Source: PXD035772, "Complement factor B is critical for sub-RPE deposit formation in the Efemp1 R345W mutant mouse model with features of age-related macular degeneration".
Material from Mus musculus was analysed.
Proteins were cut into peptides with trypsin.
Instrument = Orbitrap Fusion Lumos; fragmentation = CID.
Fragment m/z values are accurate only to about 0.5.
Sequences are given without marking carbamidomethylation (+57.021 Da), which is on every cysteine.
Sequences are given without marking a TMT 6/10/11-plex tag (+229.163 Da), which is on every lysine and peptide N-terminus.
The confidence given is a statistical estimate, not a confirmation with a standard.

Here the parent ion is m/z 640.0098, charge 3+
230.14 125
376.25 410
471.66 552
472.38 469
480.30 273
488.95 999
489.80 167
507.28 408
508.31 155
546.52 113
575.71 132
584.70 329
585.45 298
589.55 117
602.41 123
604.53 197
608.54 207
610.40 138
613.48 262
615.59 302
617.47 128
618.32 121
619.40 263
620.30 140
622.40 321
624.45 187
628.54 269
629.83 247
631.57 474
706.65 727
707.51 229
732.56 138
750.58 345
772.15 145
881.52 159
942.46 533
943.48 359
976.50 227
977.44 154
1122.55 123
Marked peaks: 376.25 y1 +K, 507.28 y2 +M, 750.58 y4 +NE, 976.50 y6 +PE, 488.95 y6^2, 546.52 y7^2 +D, 613.48 b3 +VHF, 942.46 b6 +LTD, 471.66 b6^2, 584.70 b8^2 +PE, 706.65 b10^2 +NE, 772.15 b11^2 +M, 619.40 y3-NH3, 575.71 b8-H2O^2, 508.31 y2 iso1, 620.30 y3-NH3 iso1, 943.48 b6 iso1, 977.44 y6 iso1
Candidate: VHFLTDPENEMK
How sure: very high
Monoisotopic mass: 1917.0072 Da
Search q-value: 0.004
Protein: Tumor necrosis factor alpha-induced protein 3 (Tnfaip3, Q60769)
Location: 288-299
Protein's organism: Mus musculus